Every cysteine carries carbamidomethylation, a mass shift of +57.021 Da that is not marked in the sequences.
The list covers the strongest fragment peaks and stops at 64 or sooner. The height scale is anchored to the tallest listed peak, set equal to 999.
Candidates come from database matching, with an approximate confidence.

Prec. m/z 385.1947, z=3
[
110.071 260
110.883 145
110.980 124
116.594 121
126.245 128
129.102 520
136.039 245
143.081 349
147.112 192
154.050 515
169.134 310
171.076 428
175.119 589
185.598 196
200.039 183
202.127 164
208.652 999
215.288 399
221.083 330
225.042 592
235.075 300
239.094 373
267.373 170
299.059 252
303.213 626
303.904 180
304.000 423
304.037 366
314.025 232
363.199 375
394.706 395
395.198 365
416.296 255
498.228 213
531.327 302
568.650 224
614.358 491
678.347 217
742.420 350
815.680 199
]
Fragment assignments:
| m/z | ion |
|---|---|
| 175.119 | y1 |
| 303.213 | y2 |
| 416.296 | y3 |
| 208.652 | y3^2+ |
| 531.327 | y4 |
| 678.347 | y5 |
| 235.075 | b2 |
| 614.358 | y5-CH4SO |
| 742.420 | y6-CH4SO |
| 394.706 | y6-H2O^2+ |
| 395.198 | y6-NH3^2+ |
| 171.076 | b2-CH4SO |
Peptide call: SM[Oxidation]IQM[Oxidation]DIKR
Match probability: 0.99
Could also be: none
Formula: C46H84N14O16S2; Calculated monoisotopic mass: 1152.5631 Da; Error: -0.7 ppm; Matched intensity: 41%; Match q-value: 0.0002; From protein: Flagellin (flaA_1, A0AAI8MLL7); Organism: Helicobacter cinaedi; Residues whose order the peaks leave open: S1-M2, I3-Q4

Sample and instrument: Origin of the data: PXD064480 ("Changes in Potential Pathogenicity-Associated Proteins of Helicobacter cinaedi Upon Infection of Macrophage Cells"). The biological material was derived from Helicobacter cinaedi CCUG 18818 = ATCC BAA-847. Conditions of this sample: strain: ATCC BAA-847. enzyme=trypsin. Note that the instrument was Q Exactive HF.